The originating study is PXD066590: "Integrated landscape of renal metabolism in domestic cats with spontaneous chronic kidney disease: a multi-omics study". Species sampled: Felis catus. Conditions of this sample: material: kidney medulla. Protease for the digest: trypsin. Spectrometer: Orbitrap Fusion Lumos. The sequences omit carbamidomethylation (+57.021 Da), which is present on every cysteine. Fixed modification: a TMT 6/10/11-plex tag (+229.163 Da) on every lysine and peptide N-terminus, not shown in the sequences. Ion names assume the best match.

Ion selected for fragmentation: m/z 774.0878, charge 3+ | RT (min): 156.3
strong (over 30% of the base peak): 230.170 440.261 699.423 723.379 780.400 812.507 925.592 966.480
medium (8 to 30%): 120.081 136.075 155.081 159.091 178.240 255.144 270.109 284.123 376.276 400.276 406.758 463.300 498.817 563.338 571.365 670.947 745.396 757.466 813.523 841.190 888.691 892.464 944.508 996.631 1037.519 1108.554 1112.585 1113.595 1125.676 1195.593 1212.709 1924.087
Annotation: [(440.261, "y4"), (723.379, "y7 +PGE"), (780.400, "y8 +G"), (966.480, "y9 +W"), (1037.519, "y10 +A"), (1108.554, "y11 +A"), (1195.593, "y12 +S"), (571.365, "b3 +LLD"), (699.423, "b4 +Q"), (812.507, "b5 +L"), (925.592, "b6 +L"), (996.631, "b7 +A"), (1125.676, "b8 +E"), (1212.709, "b9 +S"), (255.144, "y2-NH3"), (155.081, "internal GP"), (284.123, "internal PGE"), (159.091, "imm W"), (230.170, "whole tag")]
Peptide: LLDQLLAESAAWGPGEPAPR - 0.99
PTMs: only the fixed ones | Error: -0.4 ppm | Bonds covered: 12 of 19 | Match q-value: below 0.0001 | Protein: Cystin 1 (CYS1, A0ABI7VQG7) | Location: 80-99 | Taxon: Felis catus | Measured neutral mass: 2319.242 Da | Order not shown by the fragments: L1-D3, P14-E16, P17-R20